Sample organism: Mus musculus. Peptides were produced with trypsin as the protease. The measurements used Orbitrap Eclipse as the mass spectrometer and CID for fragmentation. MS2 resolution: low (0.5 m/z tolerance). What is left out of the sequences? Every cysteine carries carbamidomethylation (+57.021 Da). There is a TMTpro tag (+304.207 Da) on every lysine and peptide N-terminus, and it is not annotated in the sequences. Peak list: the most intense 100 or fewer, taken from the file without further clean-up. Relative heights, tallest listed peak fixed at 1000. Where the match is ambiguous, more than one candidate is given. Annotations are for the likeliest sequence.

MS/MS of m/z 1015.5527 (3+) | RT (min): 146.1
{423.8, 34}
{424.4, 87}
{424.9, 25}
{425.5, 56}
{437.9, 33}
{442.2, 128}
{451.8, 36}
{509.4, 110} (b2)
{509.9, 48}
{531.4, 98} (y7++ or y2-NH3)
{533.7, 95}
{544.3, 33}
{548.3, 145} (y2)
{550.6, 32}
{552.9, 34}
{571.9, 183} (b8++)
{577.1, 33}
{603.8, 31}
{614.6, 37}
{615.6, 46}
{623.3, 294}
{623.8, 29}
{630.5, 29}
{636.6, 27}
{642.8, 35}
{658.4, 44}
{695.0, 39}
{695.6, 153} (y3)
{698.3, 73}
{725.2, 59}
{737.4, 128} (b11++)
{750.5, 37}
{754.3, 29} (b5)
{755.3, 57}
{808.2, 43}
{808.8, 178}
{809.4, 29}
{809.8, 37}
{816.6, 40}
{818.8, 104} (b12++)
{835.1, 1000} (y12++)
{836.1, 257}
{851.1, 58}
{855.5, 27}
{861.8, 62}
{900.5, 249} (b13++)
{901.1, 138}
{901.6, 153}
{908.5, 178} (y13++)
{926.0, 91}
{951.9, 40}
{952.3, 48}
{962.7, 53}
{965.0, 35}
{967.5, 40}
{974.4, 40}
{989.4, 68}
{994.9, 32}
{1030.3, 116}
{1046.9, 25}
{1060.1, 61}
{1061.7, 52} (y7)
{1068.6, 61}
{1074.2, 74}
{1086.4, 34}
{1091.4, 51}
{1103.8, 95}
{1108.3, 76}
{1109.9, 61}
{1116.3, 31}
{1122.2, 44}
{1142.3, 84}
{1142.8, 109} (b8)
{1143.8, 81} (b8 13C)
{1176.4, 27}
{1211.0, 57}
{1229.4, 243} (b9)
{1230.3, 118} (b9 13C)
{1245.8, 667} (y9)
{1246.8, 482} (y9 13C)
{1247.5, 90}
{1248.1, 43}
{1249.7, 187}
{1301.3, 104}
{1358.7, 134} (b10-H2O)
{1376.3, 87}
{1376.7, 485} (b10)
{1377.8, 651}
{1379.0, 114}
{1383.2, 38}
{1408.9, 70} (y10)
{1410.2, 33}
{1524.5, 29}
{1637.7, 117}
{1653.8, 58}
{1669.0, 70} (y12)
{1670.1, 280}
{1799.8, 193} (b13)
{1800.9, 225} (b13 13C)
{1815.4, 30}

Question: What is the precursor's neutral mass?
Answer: 3043.636 Da, from (m/z − 1.00728) × 3.

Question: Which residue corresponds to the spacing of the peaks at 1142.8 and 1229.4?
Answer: The spacing comes out at 86.6. That corresponds to serine (S), residue mass 87.0.

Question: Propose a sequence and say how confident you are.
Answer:
1. GFSGTFQLSFPYYPSPGVLFPK (confidence 99%)

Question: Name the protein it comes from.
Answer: Heterochromatin protein 1-binding protein 3 (Hp1bp3, Q3TEA8), residues 404 to 425.

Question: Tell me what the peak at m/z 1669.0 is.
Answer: The annotation at m/z 1669.0 is y12, which stands for the last 12 residues (PYYPSPGVLFPK), charge 1+.

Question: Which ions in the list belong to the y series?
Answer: y2, y3, y7, y9, y10, y12 and y13.